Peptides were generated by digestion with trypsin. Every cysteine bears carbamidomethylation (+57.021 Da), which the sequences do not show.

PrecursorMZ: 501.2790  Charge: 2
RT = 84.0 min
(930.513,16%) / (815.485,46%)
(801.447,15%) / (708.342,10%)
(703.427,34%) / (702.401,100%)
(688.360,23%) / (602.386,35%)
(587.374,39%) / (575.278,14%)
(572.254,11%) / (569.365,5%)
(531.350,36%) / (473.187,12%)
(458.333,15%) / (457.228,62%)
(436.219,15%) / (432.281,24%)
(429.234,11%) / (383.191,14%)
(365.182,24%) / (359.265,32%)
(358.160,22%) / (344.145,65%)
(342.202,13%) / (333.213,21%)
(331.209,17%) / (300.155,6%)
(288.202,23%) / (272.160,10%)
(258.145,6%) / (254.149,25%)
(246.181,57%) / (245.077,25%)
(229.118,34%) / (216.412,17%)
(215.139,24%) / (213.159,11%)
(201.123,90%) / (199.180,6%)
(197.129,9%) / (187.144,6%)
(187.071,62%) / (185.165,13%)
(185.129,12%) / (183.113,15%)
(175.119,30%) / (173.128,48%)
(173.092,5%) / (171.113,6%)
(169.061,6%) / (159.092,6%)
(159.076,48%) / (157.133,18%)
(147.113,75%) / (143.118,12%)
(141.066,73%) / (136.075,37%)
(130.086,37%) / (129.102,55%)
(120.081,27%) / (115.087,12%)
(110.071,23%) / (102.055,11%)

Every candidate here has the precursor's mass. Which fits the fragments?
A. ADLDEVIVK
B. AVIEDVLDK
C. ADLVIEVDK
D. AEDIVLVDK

It's A: ADLDEVIVK. Number of matched b and y ions: 10 for A, 3 for B, 6 for C and 2 for D.

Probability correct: 99%
Peak annotations: 147.113 [y1] | 246.181 [y2] | 359.265 [y3] | 458.333 [y4] | 587.374 [y5] | 702.401 [y6] | 815.485 [y7] | 930.513 [y8] | 187.071 [b2] | 300.155 [b3] | 129.102 [y1-H2O] | 130.086 [y1-NH3] | 569.365 [y5-H2O] | 169.061 [b2-H2O] | 159.076 [a2] | 272.160 [a3] | 342.202 [int EVI] | 344.145 [int DLD] | 358.160 [int LDE] | 457.228 [int LDEV] | 473.187 [int DLDE] | 102.055 [immonium E]